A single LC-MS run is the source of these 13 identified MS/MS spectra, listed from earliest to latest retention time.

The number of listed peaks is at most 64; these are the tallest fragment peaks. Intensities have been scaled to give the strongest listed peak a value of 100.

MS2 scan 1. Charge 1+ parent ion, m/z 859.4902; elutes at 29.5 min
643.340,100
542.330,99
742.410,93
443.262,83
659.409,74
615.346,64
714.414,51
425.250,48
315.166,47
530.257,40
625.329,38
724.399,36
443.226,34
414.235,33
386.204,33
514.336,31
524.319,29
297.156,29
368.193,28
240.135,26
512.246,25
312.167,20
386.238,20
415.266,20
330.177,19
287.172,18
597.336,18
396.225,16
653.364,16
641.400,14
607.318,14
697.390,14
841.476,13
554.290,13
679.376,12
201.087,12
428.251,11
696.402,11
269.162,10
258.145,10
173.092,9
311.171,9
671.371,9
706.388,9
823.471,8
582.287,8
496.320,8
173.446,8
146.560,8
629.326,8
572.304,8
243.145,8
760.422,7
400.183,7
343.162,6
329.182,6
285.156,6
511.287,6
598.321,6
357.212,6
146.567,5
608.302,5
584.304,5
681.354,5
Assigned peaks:
659.409	y(7)
201.087	b(2)
329.182	b(3)
386.204	b(4)
443.226	b(5)
530.257	b(6)
643.340	b(7)
742.410	b(8)
641.400	y(7)-H2O
368.193	b(4)-H2O
512.246	b(6)-H2O
625.329	b(7)-H2O
724.399	b(8)-H2O
173.092	a(2)
615.346	a(7)
714.414	a(8)
841.476	precursor-H2O
240.135	internal GSL-H2O
243.145	internal KGG
258.145	internal GSL
297.156	internal EKG-H2O
315.166	internal EKG
330.177	internal KGGS
357.212	internal GSLV
Candidate peptides:
1) AEKGGSLVV, very high
Monoisotopic mass: 858.4811 Da
Matched intensity: 55%
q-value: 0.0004

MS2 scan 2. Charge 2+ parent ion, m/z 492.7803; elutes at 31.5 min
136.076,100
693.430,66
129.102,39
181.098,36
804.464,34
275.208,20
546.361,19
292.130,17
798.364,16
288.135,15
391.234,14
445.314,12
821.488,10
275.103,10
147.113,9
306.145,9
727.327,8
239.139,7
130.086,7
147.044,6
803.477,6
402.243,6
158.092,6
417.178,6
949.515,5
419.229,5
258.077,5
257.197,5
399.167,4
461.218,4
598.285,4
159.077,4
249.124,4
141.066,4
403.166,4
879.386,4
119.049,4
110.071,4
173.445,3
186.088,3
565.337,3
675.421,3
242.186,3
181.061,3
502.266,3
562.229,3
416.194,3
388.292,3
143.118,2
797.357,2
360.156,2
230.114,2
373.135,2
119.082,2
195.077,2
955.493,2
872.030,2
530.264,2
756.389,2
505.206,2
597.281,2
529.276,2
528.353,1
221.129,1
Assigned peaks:
147.113	y(1)
275.208	y(2)
388.292	y(3)
445.314	y(4)
546.361	y(5)
693.430	y(6)
821.488	y(7)
292.130	b(2)
129.102	y(1)-H2O
130.086	y(1)-NH3
257.197	y(2)-H2O
528.353	y(5)-H2O
675.421	y(6)-H2O
803.477	y(7)-H2O
804.464	y(7)-NH3
402.243	y(7)-H2O^2
275.103	b(2)-NH3
141.066	internal TG-H2O
159.077	internal TG
221.129	internal FT-CO
242.186	internal IK
249.124	internal FT
288.135	internal FTG-H2O
306.145	internal FTG
419.229	internal FTGI
136.076	Imm-Y
Candidate peptides:
1) YQFTGIKK, very high
Monoisotopic mass: 983.5440 Da
Matched intensity: 69%
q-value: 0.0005

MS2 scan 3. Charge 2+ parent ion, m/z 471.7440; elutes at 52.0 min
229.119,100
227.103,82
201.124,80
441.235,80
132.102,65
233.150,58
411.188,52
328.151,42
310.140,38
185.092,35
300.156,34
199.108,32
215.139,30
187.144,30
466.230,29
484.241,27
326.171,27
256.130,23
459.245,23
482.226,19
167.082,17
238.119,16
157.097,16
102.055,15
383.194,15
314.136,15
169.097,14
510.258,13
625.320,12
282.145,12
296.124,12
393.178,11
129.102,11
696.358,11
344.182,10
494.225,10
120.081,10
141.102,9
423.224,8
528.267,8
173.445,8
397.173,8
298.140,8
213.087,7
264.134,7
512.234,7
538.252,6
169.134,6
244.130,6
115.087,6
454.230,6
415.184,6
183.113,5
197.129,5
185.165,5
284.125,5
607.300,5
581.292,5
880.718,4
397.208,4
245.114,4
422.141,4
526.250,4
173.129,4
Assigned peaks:
132.102	y(1)
233.150	y(2)
459.245	y(4)
229.119	b(2)
300.156	b(3)
397.208	b(4)
484.241	b(5)
581.292	b(6)
215.139	y(2)-H2O
344.182	y(3)-H2O
441.235	y(4)-H2O
528.267	y(5)-H2O
625.320	y(6)-H2O
696.358	y(7)-H2O
282.145	b(3)-H2O
466.230	b(5)-H2O
201.124	a(2)
141.102	internal AP-CO
157.097	internal PS-CO
167.082	internal PS-H2O
169.097	internal AP
185.092	internal PS
199.108	internal PE-CO
227.103	internal PE
238.119	internal APS-H2O
256.130	internal APS
296.124	internal SPE-H2O
298.140	internal EAP
310.140	internal PET-H2O
314.136	internal SPE
328.151	internal PET
411.188	internal PSPE
415.184	internal SPET
512.234	internal PSPET
102.055	Imm-E
Candidate peptides:
1) VEAPSPETI, very high
Monoisotopic mass: 941.4706 Da
Matched intensity: 80%
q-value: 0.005

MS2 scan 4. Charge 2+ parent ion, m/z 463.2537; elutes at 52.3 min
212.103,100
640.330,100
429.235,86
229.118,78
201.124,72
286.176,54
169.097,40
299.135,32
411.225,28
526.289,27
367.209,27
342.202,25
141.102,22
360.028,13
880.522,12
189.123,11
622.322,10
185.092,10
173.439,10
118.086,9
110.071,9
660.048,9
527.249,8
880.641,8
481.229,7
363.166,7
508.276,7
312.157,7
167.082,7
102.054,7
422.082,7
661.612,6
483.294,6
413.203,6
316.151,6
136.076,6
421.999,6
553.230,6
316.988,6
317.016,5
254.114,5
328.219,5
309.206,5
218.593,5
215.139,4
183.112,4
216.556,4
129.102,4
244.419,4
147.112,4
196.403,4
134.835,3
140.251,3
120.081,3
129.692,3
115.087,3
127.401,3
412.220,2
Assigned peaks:
118.086	y(1)
189.123	y(2)
286.176	y(3)
229.118	b(2)
342.202	b(3)
429.235	b(4)
526.289	b(5)
640.330	b(6)
411.225	b(4)-H2O
508.276	b(5)-H2O
622.322	b(6)-H2O
201.124	a(2)
141.102	internal PA-CO
167.082	internal SP-H2O
169.097	internal PA
185.092	internal SP
212.103	internal PN
299.135	internal SPN
412.220	internal ISPN
102.054	Imm-E
Candidate peptides:
1) VEISPNPAV, very high
Monoisotopic mass: 924.4916 Da
Matched intensity: 75%
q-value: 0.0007

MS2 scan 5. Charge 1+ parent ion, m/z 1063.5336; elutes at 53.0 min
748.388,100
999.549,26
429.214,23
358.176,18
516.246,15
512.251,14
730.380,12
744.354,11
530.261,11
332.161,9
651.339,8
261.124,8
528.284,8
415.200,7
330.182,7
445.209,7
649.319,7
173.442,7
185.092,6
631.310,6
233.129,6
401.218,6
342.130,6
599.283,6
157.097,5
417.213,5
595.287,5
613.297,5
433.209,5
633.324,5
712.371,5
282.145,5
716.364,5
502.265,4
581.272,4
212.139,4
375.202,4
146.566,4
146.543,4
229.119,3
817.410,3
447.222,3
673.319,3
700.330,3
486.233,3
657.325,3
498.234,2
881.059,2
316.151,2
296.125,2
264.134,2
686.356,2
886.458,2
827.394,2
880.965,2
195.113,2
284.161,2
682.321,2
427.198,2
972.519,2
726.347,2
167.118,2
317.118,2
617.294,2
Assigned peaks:
651.339	y(6)
748.388	y(7)
229.119	b(2)
316.151	b(3)
673.319	b(6)
744.354	b(7)
633.324	y(6)-H2O
730.380	y(7)-H2O
817.410	y(8)-H2O
726.347	b(7)-H2O
827.394	b(8)-H2O
716.364	a(7)
264.134	internal SPP-H2O
282.145	internal SPP
332.161	internal PYA
358.176	internal PPY
429.214	internal PPYA
433.209	internal PYAT
445.209	internal SPPY
530.261	internal PPYAT
631.310	internal PPYATT
Candidate peptides:
1) VESPPYATTV, very high
Monoisotopic mass: 1062.5233 Da
Matched intensity: 53%
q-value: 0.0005

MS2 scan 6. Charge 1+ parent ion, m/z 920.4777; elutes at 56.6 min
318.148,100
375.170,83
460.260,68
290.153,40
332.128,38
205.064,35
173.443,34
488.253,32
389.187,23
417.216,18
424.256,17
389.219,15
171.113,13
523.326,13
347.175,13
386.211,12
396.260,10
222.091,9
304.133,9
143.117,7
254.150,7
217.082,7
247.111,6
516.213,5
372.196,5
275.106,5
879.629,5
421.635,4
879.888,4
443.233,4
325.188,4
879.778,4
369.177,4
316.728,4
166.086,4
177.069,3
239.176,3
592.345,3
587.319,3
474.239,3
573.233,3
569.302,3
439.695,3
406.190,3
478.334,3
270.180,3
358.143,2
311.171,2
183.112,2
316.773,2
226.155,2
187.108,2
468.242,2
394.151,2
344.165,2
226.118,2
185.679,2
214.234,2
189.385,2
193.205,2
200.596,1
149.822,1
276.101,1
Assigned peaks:
171.113	b(2)
318.148	b(3)
375.170	b(4)
488.253	b(5)
587.319	b(6)
254.150	b(3)-CH4SO
311.171	b(4)-CH4SO
424.256	b(5)-CH4SO
523.326	b(6)-CH4SO
143.117	a(2)
290.153	a(3)
347.175	a(4)
460.260	a(5)
270.180	internal GIV
304.133	internal VM[Oxidation]G
417.216	internal VM[Oxidation]GI
Candidate peptides:
1) AVM[Oxidation]GIVSEV, high
Monoisotopic mass: 919.4685 Da
Matched intensity: 59%
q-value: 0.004

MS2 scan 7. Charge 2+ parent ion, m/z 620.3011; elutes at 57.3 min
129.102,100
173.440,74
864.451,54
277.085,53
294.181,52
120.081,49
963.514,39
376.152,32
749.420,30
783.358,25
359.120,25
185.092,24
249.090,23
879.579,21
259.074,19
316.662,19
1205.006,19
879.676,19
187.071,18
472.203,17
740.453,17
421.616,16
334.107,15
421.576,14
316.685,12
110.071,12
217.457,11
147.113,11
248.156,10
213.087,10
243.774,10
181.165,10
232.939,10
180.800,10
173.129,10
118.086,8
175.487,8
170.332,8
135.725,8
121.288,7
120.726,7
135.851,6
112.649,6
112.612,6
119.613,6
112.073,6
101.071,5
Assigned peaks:
294.181	y(2)
749.420	y(7)
864.451	y(8)
963.514	y(9)
277.085	b(2)
376.152	b(3)
213.087	b(2)-CH4SO
259.074	b(2)-H2O
783.358	b(8)-CH4SO
249.090	a(2)
359.120	internal DGGE
120.081	Imm-F
Candidate peptides:
1) M[Oxidation]EVDGGEIVKF, high
Monoisotopic mass: 1238.5853 Da
Matched intensity: 42%
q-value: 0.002

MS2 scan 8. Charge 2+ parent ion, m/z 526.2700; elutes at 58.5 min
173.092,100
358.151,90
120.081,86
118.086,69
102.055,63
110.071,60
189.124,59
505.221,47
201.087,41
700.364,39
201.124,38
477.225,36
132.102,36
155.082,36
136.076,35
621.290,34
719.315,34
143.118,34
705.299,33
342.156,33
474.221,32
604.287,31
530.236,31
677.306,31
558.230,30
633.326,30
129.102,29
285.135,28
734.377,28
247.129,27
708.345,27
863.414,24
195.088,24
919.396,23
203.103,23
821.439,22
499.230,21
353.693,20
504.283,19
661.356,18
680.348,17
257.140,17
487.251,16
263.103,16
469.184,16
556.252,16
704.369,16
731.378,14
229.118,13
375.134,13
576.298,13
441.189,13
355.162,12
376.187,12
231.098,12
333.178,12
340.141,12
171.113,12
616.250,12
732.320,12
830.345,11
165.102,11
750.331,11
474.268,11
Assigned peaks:
118.086	y(1)
189.124	y(2)
821.439	y(7)
231.098	b(2)
474.221	b(4)
621.290	b(5)
734.377	b(6)
863.414	b(7)
171.113	y(2)-H2O
203.103	a(2)
376.187	internal DFL
504.283	internal KDFL
102.055	Imm-E
120.081	Imm-F
Candidate peptides:
1) TEKDFLEAV, very high
Monoisotopic mass: 1050.5233 Da
Matched intensity: 27%
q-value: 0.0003

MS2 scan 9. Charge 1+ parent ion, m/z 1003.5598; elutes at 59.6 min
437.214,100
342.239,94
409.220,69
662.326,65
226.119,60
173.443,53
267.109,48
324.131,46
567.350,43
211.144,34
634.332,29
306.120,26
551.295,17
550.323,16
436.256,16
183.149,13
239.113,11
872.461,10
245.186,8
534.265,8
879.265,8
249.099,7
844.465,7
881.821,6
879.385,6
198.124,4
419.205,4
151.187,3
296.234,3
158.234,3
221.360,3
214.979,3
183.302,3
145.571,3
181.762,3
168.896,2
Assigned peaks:
245.186	y(2)
342.239	y(3)
567.350	y(5)
267.109	b(2)
324.131	b(3)
437.214	b(4)
534.265	b(5)
662.326	b(6)
872.461	b(8)
550.323	y(5)-NH3
419.205	b(4)-H2O
239.113	a(2)
409.220	a(4)
634.332	a(6)
844.465	a(8)
183.149	internal LP-CO
198.124	internal PQ-CO
211.144	internal LP
226.119	internal PQ
436.256	internal LPQP
Candidate peptides:
1) HEGLPQPLI, very high
Monoisotopic mass: 1002.5498 Da
Matched intensity: 82%
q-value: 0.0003

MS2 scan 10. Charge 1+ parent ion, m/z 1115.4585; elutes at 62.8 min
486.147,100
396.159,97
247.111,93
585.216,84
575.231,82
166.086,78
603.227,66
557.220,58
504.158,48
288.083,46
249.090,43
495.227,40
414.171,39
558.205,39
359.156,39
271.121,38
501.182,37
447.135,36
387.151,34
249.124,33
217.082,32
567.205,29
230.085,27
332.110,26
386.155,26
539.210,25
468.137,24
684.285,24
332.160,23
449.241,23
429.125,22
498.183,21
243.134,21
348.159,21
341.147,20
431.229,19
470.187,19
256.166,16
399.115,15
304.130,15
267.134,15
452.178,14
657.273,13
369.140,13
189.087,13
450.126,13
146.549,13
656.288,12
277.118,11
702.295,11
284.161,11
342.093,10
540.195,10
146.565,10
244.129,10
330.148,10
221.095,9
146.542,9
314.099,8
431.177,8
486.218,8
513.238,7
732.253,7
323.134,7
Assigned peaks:
166.086	y(1)
267.134	y(2)
414.171	y(3)
513.238	y(4)
217.082	b(2)
332.110	b(3)
447.135	b(4)
504.158	b(5)
603.227	b(6)
702.295	b(7)
249.124	y(2)-H2O
396.159	y(3)-H2O
449.241	y(4)-CH4SO
495.227	y(4)-H2O
486.147	b(5)-H2O
585.216	b(6)-H2O
684.285	b(7)-H2O
189.087	a(2)
575.231	a(6)
256.166	internal GVV
288.083	internal DDG
330.148	internal VM[Oxidation]T-H2O
348.159	internal VM[Oxidation]T
387.151	internal DDGV
Candidate peptides:
1) SEDDGVVM[Oxidation]TF, very high
Monoisotopic mass: 1114.4489 Da
Matched intensity: 53%
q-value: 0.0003

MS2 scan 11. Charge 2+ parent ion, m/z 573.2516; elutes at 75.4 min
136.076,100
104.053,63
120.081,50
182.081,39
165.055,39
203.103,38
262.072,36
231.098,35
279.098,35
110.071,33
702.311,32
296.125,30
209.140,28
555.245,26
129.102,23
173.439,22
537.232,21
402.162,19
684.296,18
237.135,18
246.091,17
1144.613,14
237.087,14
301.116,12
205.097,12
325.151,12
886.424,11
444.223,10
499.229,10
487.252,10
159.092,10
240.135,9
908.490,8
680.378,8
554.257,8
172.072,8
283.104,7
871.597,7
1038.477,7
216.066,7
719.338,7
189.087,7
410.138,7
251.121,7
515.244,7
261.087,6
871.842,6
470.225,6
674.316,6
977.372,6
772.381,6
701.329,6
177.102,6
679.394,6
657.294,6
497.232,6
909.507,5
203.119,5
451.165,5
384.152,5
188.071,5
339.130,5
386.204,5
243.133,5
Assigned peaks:
182.081	y(1)
296.125	y(2)
231.098	b(2)
402.162	b(4)
515.244	b(5)
719.338	b(7)
279.098	y(2)-NH3
410.138	y(3)-NH3
384.152	b(4)-H2O
497.232	b(5)-H2O
554.257	b(6)-H2O
555.245	b(6)-NH3
701.329	b(7)-H2O
702.311	b(7)-NH3
203.103	a(2)
487.252	a(5)
172.072	internal GN
177.102	internal GF-CO
205.097	internal GF
246.091	internal MN
283.104	internal EGN-H2O
301.116	internal EGN
104.053	Imm-M
120.081	Imm-F
136.076	Imm-Y
Candidate peptides:
1) TEGNIGFMNY, very high
Monoisotopic mass: 1144.4859 Da
Matched intensity: 56%
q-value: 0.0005

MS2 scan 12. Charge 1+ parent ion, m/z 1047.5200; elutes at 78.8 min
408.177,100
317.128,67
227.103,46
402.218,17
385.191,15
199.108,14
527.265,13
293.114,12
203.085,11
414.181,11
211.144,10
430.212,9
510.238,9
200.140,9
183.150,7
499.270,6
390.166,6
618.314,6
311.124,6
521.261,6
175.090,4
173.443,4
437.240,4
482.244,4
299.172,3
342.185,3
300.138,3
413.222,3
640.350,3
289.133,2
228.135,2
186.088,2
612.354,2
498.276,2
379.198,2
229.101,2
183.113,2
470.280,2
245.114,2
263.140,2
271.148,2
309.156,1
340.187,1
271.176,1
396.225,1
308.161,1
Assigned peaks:
311.124	y(2)
408.177	y(3)
521.261	y(4)
618.314	y(5)
203.085	b(2)
317.128	b(3)
430.212	b(4)
527.265	b(5)
640.350	b(6)
293.114	y(2)-H2O
390.166	y(3)-H2O
510.238	b(5)-NH3
175.090	a(2)
289.133	a(3)
402.218	a(4)
499.270	a(5)
612.354	a(6)
183.150	internal IP-CO
186.088	internal AN
199.108	internal PE-CO
200.140	internal NI-CO
211.144	internal IP
227.103	internal PE
228.135	internal NI
299.172	internal ANI
340.187	internal LPE
396.225	internal ANIP
437.240	internal PLPE
Candidate peptides:
1) MANIPLPEY, very high
Monoisotopic mass: 1046.5107 Da
Matched intensity: 86%
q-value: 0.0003

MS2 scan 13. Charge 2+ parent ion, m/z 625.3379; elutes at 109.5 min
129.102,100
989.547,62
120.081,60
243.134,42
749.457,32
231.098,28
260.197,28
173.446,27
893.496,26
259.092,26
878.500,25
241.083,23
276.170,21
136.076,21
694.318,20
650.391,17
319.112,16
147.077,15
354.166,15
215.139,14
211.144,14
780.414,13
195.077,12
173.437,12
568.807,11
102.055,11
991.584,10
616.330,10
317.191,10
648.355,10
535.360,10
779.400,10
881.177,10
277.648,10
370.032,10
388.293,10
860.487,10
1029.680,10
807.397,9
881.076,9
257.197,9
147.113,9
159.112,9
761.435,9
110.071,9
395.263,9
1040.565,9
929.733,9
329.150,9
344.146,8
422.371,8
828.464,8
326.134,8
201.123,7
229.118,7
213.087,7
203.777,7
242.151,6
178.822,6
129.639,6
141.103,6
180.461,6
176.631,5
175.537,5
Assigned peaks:
260.197	y(2)
388.293	y(3)
535.360	y(4)
650.391	y(5)
749.457	y(6)
878.500	y(7)
991.584	y(8)
259.092	b(2)
860.487	y(7)-H2O
241.083	b(2)-H2O
354.166	b(3)-H2O
102.055	a(1)
231.098	a(2)
616.330	precursor-H2O^2
326.134	internal EVD-H2O
344.146	internal EVD
120.081	Imm-F
Candidate peptides:
1) EELEVDFKKL, very high
Monoisotopic mass: 1248.6602 Da
Matched intensity: 33%
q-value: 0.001

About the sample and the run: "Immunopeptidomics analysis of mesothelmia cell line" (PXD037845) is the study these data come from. The sample is from Homo sapiens. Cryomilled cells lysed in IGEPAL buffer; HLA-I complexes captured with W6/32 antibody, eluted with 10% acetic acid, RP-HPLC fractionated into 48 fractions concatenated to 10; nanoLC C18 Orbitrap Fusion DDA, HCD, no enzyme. Digestion protocol: none (no protease). Acquired on Orbitrap Fusion.